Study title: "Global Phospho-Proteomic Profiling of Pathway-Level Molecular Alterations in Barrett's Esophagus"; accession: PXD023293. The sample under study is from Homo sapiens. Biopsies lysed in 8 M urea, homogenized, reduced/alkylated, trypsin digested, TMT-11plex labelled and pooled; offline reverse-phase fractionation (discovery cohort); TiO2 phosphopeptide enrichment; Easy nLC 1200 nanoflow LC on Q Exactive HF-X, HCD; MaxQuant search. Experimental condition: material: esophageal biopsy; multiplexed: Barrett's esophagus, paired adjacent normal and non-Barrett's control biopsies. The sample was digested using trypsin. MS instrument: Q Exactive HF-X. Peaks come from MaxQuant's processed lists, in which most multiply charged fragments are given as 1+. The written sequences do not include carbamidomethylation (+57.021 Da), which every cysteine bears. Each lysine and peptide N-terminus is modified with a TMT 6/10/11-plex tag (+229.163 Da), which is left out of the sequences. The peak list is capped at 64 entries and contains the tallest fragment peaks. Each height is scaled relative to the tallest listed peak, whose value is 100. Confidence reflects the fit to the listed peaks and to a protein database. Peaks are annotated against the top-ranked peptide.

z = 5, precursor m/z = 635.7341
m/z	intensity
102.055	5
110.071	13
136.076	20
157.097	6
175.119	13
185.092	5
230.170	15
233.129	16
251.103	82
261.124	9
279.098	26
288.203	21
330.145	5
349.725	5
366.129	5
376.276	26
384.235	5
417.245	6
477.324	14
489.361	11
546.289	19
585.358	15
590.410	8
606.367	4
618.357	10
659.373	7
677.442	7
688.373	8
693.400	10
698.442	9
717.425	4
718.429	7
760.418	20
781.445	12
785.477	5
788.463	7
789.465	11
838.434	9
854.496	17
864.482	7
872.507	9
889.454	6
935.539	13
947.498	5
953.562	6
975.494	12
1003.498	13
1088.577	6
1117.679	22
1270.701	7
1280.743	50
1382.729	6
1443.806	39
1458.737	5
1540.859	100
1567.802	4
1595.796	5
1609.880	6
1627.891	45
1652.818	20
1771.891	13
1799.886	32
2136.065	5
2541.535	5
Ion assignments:
102.055,imm(E)
110.071,imm(H)
136.076,imm(Y)
230.170,tag ion
376.276,y1
477.324,y2
546.289,y8-NH3²⁺
606.367,y3
693.400,y4
838.434,b5
947.498,a6
975.494,b6
1088.577,b7
1458.737,b11
1567.802,a12
1595.796,b12
1652.818,b13
1771.891,a14
1799.886,b14
2136.065,b18-H2O
Putative IDs:
* SYLMNHLAGQNHGFPLGSTVQSETK - 0.90
Chemical formula: C134[13C]8H222N36[15N]2O42S
Calculated monoisotopic mass: 3173.6334 Da
Explained intensity: 26%
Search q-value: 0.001
Organism: Homo sapiens
Order taken from the database: S1-N5, A8-N11, P15-Q21